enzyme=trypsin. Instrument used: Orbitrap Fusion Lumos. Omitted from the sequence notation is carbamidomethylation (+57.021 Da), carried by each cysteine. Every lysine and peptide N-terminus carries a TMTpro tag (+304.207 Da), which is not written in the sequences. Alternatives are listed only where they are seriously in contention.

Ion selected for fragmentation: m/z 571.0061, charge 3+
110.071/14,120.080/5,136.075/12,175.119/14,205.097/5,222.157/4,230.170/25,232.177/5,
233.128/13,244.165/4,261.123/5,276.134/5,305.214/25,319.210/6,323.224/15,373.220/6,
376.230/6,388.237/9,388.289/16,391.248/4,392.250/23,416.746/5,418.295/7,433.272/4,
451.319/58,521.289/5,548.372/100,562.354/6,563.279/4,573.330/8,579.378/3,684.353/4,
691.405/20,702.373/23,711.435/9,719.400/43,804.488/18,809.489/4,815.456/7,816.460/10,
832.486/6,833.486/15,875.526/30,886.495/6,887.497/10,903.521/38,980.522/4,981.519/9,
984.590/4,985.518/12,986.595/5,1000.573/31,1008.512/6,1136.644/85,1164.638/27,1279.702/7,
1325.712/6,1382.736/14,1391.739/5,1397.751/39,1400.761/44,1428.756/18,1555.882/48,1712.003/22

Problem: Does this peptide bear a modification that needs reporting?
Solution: No.

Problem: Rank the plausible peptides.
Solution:
1. REELAPYPK: 0.99

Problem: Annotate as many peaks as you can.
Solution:
y1 451.319
y2 548.372
y3 711.435
b3 719.400
b4 832.486
b4^2 416.746
b5 903.521
b6 1000.573
b2-NH3 573.330
b3-NH3 702.373
b4-NH3 815.456
b5-NH3 886.495
a3 691.405
a4 804.488
a5 875.526
immonium Y 136.075
tag ion 305.214

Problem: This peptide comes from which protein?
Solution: Polyglutamine-binding protein 1 (Pqbp1, Q91VJ5), residues 179 to 187.

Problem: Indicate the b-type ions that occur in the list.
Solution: b3, b4, b5 and b6.

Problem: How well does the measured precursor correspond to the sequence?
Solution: Expected m/z 571.0060; deviation +0.2 ppm.

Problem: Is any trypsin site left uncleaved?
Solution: 1, C-terminal to R1.